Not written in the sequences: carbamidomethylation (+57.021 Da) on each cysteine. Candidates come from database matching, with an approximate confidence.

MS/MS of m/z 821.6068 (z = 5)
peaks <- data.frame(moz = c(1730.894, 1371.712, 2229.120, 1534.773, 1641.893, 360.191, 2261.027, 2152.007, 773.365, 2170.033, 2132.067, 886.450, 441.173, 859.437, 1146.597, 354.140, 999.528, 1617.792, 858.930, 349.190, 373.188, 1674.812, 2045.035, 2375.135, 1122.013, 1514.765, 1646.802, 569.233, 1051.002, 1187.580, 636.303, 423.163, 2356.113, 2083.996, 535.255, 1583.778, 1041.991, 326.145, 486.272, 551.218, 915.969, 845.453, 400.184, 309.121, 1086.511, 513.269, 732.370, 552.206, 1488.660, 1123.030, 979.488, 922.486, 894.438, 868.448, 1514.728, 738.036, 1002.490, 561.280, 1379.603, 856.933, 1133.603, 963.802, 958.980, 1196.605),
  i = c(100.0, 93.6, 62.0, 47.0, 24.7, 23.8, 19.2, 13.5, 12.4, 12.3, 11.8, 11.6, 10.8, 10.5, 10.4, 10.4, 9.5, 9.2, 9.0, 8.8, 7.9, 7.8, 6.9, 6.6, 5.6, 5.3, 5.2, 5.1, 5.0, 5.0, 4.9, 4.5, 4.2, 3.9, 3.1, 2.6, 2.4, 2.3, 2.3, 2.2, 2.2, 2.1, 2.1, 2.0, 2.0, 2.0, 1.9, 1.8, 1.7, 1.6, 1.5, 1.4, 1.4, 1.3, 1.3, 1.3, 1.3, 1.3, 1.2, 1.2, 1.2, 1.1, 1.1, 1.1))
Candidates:
1. EGANSQPFCHIHKPGVGVGGACIPVYPQFILHTADMAK - 0.90
Mods: only the fixed ones
Chemical formula: C183H279N51O51S3
Calculated monoisotopic mass: 4102.9968 Da
Mass error: +0.2 ppm
Intensity explained: 65%
Bond coverage: 13 of 37
From protein: UDP-N-acetyl-D-mannosamine dehydrogenase (NVIE_027330, A0A060HPE7)
Organism: Nitrososphaera viennensis
Neutral mass: 4102.998 Da
Stretches of unproven order: E1-G19, G20-A21, P24-V25, P27-Q28, A34-D35, M36-K38
Peak assignments: 1730.894 [y15]; 1371.712 [y12]; 1534.773 [y13]; 360.191 [internal-PVY]; 2261.027 [b22]; 773.365 [y7]; 2132.067 [y19]; 886.450 [y8]; 441.173 [b5-H2O]; 1146.597 [y10]; 354.140 [b4-H2O]; 999.528 [y9]; 349.190 [y3]; 373.188 [internal-QPF]; 1122.013 [b22-H2O^2]; 569.233 [b6-H2O]; 1051.002 [b21^2]; 636.303 [y6]; 2356.113 [b23-H2O]; 2083.996 [b21-NH3]; 535.255 [y5]; 1041.991 [b21-H2O^2]; 486.272 [internal-PQFI]; 732.370 [internal-PVYPQF]; 922.486 [y16^2]

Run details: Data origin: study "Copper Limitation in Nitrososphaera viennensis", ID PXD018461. Sample origin: Nitrososphaera viennensis EN76. Recorded for this sample: strain: EN76; material: cells; treatment: copper limitation (TETA chelator); time: 13 days; extract: TRIzol protein extract. Digestion: trypsin. Spectrometer: Q Exactive Plus. Charge deconvolution was applied to those fragments whose charge was readable.